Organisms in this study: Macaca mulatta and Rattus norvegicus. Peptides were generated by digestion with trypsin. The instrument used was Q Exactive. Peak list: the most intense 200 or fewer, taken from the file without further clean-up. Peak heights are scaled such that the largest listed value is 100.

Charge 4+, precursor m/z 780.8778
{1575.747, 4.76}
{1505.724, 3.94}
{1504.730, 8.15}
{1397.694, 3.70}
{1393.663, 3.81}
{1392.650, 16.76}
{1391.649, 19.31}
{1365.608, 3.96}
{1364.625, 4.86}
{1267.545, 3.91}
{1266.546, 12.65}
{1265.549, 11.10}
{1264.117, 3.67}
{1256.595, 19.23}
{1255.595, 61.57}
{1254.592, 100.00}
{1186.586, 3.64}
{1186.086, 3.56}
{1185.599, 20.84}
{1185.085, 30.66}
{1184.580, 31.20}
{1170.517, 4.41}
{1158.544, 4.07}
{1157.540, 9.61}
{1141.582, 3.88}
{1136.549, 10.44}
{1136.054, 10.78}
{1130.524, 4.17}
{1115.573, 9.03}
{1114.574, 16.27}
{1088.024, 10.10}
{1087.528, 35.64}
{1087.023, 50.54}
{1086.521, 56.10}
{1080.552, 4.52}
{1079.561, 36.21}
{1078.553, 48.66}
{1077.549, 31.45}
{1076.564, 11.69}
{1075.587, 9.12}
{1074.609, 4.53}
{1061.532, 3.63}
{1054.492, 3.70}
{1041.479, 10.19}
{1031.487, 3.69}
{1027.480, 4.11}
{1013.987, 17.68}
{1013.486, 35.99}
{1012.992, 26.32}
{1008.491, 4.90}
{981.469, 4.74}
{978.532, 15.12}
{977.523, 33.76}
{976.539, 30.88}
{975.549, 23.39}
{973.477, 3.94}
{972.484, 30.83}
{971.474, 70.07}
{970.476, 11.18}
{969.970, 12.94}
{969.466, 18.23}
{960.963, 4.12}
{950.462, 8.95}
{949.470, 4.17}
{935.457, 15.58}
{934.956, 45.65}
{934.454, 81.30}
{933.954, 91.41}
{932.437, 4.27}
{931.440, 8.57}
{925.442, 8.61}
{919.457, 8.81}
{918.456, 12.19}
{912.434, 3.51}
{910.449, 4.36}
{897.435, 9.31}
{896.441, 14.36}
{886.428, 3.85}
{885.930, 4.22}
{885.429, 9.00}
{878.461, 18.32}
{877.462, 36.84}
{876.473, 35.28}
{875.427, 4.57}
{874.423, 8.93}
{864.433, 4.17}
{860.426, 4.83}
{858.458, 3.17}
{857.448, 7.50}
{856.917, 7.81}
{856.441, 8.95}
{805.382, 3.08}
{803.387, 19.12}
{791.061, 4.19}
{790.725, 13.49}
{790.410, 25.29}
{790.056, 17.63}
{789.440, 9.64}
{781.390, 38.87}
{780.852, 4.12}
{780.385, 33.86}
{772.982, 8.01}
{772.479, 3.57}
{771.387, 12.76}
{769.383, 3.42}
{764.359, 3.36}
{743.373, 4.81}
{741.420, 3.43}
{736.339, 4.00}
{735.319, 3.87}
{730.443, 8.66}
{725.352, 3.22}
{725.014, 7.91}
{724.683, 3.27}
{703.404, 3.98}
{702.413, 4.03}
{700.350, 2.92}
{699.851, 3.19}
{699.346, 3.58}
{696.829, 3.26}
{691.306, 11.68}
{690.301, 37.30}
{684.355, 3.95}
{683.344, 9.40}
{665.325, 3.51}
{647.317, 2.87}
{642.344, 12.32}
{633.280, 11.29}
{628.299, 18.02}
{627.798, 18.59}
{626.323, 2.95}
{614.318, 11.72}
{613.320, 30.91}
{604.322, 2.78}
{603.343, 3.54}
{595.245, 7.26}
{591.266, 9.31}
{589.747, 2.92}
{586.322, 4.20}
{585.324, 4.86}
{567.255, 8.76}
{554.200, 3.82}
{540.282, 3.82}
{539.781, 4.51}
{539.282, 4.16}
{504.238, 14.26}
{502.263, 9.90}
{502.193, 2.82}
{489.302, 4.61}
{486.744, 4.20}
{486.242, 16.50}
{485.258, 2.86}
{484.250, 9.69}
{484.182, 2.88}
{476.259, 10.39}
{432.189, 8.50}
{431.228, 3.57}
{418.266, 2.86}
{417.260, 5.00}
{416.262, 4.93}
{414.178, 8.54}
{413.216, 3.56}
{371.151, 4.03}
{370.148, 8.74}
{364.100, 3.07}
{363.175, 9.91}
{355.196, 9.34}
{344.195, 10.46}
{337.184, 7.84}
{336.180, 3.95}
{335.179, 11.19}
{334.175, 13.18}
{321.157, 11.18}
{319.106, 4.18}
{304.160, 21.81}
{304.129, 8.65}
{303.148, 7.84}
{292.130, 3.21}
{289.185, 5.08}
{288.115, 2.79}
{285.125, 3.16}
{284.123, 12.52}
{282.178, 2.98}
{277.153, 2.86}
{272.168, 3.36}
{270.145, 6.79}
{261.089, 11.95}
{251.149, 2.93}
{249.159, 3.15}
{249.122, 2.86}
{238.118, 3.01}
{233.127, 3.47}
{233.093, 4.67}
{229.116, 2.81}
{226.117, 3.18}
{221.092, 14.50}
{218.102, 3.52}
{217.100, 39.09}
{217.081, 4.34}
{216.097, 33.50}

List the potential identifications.
LCSQYGTPVFSAPGHALHPGEPALGEAEER
Estimated confidence: 99%

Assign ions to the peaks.
y2 304.160, y4 504.238, y5 633.280, y6 690.301, y7 803.387, y8 874.423, y9 971.474, y9(2+) 486.242, y11 1157.540, y12(2+) 627.798, y13 1391.649, y14 1504.730, y16(2+) 856.917, y17(2+) 885.429, y19(2+) 969.466, y20(2+) 1012.992, y21(2+) 1086.521, y21(3+) 724.683, y22(2+) 1136.054, y23(2+) 1184.580, y23(3+) 790.056, b2 217.100, b3 304.129, b4 432.189, b18(2+) 933.954, y19-NH3(2+) 960.963, b4-H2O 414.178, b15-H2O(2+) 764.359, b18-NH3(2+) 925.442, internal-SQ 216.097, internal-YG 221.092, internal-APG 226.117, internal-LH 251.149, internal-PAL 282.178, internal-PGE 284.123, internal-QY 292.130, internal-CSQ 319.106, internal-VFS 334.175, internal-PVF 344.195, internal-GTPV 355.196, internal-APGH 363.175, internal-PVFS 431.228, internal-PGHAL 476.259, internal-PVFSA 502.263, internal-PALGEA 539.282, internal-PGHALH 613.320, b2 13C 218.102, internal-PGE 13C 285.125, y9(2+) 13C 486.744, internal-PGHALH 13C 614.318, y12(2+) 13C 628.299, y6 13C 691.306, y21(3+) 13C 725.014, y21(3+) 13C2 725.352, y8 13C 875.427, y17(2+) 13C 885.930, y17(2+) 13C2 886.428, b18(2+) 13C 934.454, b18(2+) 13C2 934.956, b18(2+) 13C3 935.457, y19(2+) 13C 969.970, y19(2+) 13C2 970.476, y9 13C 972.484, y20(2+) 13C 1013.486, y20(2+) 13C2 1013.987, y21(2+) 13C 1087.023, y21(2+) 13C2 1087.528, y21(2+) 13C3 1088.024, y22(2+) 13C 1136.549, y11 13C 1158.544, y23(2+) 13C 1185.085, y13 13C 1392.650, y13 13C2 1393.663, y14 13C 1505.724

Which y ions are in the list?
y2, y4, y5, y6, y7, y8, y9, y11, y12, y13, y14, y16, y17, y19, y20, y21, y22 and y23.

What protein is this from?
Microtubule associated protein 1A (MAP1A, F6VXP6, Macaca mulatta), residues 1140 to 1169; the same sequence is also encoded elsewhere (other genes: 1).

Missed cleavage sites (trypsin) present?
No site was missed.

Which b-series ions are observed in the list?
b2, b3, b4 and b18.